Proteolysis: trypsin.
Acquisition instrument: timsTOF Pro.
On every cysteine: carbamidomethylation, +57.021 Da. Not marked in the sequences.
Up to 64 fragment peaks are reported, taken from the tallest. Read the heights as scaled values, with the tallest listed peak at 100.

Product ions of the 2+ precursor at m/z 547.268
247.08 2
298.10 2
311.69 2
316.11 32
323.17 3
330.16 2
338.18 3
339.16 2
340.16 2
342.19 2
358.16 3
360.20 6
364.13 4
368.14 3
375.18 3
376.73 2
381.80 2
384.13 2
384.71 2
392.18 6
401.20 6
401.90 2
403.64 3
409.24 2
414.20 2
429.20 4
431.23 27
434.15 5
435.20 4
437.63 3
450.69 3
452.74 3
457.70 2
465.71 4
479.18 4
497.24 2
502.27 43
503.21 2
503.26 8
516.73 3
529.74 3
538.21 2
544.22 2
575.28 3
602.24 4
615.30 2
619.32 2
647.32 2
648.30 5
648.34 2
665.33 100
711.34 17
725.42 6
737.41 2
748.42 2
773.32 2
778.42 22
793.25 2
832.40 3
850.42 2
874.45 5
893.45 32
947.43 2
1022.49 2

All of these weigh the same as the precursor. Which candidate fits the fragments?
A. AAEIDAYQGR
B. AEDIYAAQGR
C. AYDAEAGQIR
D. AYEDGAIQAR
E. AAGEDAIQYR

The peptide is AEDIYAAQGR (B).

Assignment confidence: confident, 99%
Identified fragments: 360.20 is y3, 431.23 is y4, 502.27 is y5, 665.33 is y6, 778.42 is y7, 893.45 is y8, 1022.49 is y9, 316.11 is b3, 429.20 is b4, 342.19 is y3-H2O, 414.20 is y4-NH3, 648.30 is y6-NH3, 298.10 is b3-H2O, 401.20 is a4, 358.16 is internal EDI